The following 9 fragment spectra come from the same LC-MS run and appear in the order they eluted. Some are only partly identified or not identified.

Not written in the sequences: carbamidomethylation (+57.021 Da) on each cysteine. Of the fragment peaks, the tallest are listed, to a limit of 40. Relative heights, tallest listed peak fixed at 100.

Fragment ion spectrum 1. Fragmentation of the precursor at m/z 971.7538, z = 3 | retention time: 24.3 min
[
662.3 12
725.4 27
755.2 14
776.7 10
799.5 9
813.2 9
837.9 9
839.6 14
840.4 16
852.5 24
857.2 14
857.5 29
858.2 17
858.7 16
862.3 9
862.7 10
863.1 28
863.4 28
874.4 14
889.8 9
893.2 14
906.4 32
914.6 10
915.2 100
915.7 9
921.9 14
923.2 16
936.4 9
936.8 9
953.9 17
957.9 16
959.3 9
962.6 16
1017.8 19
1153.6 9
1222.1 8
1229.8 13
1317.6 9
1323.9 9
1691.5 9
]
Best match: EVENGSKEVTDCDSQKEDEANAGGESK picked at isotope +1
P(correct): 55%
Measured neutral mass: 2912.240 Da (M+1 peak)
Marked peaks: 662.3 (y7); 862.3 (y9 +EA); 725.4 (y14(2+)); 863.1 (y16(2+) +CD); 852.5 (y24(3+))

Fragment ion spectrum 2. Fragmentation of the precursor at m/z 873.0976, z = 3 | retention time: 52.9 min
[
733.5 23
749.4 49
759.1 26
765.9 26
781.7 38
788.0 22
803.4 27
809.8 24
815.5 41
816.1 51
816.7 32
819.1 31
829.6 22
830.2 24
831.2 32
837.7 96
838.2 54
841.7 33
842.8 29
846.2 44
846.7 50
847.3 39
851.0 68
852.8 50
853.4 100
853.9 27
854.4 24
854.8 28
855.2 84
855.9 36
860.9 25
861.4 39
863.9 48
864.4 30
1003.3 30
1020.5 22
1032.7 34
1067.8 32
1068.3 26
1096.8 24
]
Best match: RPSNGASEVGPVMGASSWPALSETTK picked at isotope +1
P(correct): 60%
Measured neutral mass: 2616.271 Da (M+1 peak)
Marked peaks: 846.7 (y8); 1032.7 (y9 +W); 733.5 (y14(2+)); 829.6 (y8-NH3); 749.4 (y7 or b16(2+))

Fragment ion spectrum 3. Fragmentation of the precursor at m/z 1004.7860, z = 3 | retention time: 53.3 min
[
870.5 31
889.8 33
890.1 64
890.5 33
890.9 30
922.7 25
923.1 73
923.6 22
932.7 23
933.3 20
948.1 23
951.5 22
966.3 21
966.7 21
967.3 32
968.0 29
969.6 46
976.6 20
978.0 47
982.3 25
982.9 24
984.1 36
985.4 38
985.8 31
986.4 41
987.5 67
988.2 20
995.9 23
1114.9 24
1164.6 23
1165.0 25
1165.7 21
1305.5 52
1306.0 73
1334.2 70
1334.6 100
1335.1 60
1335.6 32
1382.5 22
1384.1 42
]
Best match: NMVGPGQVDDELEDEVGGECGKYGTVTR picked at isotope +1
P(correct): 60%
Measured neutral mass: 3011.336 Da (M+1 peak)
Marked peaks: 1114.9 (y20(2+)); 1164.6 (y21(2+) +V); 1306.0 (y24(2+) +PGQ); 1334.6 (y25(2+) +G); 890.1 (y25(3+)); 1384.1 (y26(2+) +V); 923.1 (y26(3+)); 966.7 (y27(3+) +M); 986.4 (b19(2+))

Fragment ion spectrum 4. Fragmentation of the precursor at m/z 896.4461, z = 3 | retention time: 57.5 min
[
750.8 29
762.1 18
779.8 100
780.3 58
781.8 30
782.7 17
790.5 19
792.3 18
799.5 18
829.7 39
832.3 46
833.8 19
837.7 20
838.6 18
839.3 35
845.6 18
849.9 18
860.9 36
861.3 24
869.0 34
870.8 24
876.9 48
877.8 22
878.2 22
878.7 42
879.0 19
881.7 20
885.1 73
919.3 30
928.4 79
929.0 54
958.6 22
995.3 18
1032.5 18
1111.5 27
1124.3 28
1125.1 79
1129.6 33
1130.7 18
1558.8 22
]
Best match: ETMKN[+0.9840]AGVPTVPGSDGLLQSTEEAVR
P(correct): 50%
Measured neutral mass: 2686.316 Da
Marked peaks: 919.3 (y8); 1032.5 (y9 +L); 1558.8 (y15); 779.8 (y15(2+)); 829.7 (y16(2+) +V); 928.4 (y18(2+) +PT); 832.3 (b8); 1129.6 (b11 +PTV); 885.1 (b18(2+)); 870.8 (y17-H2O(2+)); 1111.5 (b11-H2O); 1130.7 (b11 isotope)

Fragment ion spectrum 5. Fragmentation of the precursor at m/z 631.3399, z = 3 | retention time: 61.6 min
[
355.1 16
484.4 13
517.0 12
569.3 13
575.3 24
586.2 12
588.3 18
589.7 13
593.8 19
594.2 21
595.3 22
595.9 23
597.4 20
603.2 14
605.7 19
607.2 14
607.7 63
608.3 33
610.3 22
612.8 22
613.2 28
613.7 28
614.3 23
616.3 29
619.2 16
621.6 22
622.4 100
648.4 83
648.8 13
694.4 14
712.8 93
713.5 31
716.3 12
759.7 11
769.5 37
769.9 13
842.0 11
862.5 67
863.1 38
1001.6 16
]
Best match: none found
Measured neutral mass: 1890.998 Da

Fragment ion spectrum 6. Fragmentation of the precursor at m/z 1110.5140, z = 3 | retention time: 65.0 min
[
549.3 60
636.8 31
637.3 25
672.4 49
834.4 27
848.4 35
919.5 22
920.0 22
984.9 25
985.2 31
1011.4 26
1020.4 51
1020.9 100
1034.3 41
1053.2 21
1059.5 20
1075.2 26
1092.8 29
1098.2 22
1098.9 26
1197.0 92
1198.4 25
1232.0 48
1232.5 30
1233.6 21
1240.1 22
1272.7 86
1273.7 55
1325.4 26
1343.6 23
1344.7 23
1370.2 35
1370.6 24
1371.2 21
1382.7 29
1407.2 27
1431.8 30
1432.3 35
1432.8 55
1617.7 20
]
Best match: VEASNPNDMTGETGTLGYM[+15.9949]APEVLNGNPYNR picked at isotope +2
P(correct): 30%
Other contenders: VEASNPNDM[+15.9949]TGETGTLGYMAPEVLNGNPYNR picked at isotope +2 25%
Measured neutral mass: 3328.520 Da (M+2 peak)
Marked peaks, assuming the first: 549.3 (y4); 834.4 (y7 +NGN); 1272.7 (y11); 636.8 (y11(2+)); 1343.6 (y12 +A); 672.4 (y12(2+)); 1059.5 (b10); 1617.7 (b16); 919.5 (b18(2+) +GY); 1273.7 (y11 isotope); 1344.7 (y12 isotope)

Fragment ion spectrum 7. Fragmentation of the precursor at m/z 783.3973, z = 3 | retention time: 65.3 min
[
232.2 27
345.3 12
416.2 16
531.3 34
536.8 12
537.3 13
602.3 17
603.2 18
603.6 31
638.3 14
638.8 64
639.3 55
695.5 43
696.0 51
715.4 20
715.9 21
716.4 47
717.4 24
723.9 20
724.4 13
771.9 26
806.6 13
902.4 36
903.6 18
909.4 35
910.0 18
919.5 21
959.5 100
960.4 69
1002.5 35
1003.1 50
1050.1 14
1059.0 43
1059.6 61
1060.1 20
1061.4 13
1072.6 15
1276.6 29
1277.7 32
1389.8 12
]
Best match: VQ[+0.9840]LAETYLSQAALGDANADAIGR
P(correct): 90%
Chemical formula: C100H162N28O37 | Cleavages seen: 12 of 22 | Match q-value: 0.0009 | Measured neutral mass: 2347.170 Da
Marked peaks: 232.2 (y2 +GR); 345.3 (y3 +I); 416.2 (y4 +A); 531.3 (y5 +D); 602.3 (y6 +A); 716.4 (y7 +N); 902.4 (y9 +DA); 959.5 (y10 +G); 1072.6 (y11 +L); 536.8 (y11(2+)); 715.4 (y15(2+)); 771.9 (y16(2+) +L); 806.6 (b7); 919.5 (b8 +L); 603.6 (b11(2+) +SQA); 1276.6 (b12 +A); 638.8 (b12(2+)); 1389.8 (b13 +L); 695.5 (b13(2+)); 723.9 (b14(2+) +G); 909.4 (b18(2+)); 1002.5 (b20(2+) +DA); 1059.0 (b21(2+) +I); 1050.1 (b21-H2O(2+)); 717.4 (y7 isotope); 960.4 (y10 isotope)

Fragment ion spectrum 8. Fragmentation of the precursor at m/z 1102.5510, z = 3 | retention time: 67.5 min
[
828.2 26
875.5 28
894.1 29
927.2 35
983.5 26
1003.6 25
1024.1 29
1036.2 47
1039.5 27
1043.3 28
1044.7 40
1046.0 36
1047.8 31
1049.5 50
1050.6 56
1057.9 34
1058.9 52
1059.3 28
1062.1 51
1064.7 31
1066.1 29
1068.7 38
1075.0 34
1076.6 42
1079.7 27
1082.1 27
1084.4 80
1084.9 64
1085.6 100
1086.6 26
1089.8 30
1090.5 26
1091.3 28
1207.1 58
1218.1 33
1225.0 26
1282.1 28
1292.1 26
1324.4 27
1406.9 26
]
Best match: LSEKEAEAASLAEDAQQ[+0.9840]KADAVGVTVDGLFNK
P(correct): 15%
Other contenders: LSEKEAEAASLAEDAQ[+0.9840]QKADAVGVTVDGLFNK 15%; LSEKEAEAASLAEDAQQKADAVGVTVDGLFN[+0.9840]K 15%
Measured neutral mass: 3304.631 Da
Marked peaks, assuming the first: 1049.5 (y10); 1225.0 (y24(2+)); 1036.2 (y30(3+)); 1079.7 (b21(2+)); 1207.1 (b24(2+) +VGV); 875.5 (y8-H2O)

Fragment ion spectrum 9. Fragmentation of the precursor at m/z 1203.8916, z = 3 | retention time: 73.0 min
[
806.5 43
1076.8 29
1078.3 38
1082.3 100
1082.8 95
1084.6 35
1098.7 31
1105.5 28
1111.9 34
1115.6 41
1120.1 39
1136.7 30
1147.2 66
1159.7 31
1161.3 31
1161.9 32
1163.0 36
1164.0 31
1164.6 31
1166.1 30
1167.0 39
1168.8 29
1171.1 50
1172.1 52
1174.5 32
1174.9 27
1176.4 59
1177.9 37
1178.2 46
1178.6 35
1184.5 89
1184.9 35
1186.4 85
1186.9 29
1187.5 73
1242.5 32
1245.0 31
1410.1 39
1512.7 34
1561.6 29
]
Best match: YSDPTDLDSKVQFTLEHAFGDSDFSPAGTFSAR picked at isotope +1
P(correct): 55%
Measured neutral mass: 3608.653 Da (M+1 peak)
Marked peaks: 806.5 (y8); 1242.5 (y12); 1561.6 (y15 +FGD); 1184.5 (b21(2+)); 1105.5 (b10-NH3); 1174.9 (b21-H2O(2+))

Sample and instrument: Taxon: Arabidopsis thaliana. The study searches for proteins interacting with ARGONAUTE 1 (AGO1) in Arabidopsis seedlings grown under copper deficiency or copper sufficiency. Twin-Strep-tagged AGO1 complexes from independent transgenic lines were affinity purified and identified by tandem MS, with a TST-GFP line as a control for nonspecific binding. Experimental condition: strain: Col-0; material: seedlings; time: 12 days growth; extract: Strep-Tactin affinity purification of TST-AGO1 complexes. Digested with trypsin. MS instrument: Orbitrap Fusion | fragmentation: CID. Fragment m/z values are accurate only to about 0.5.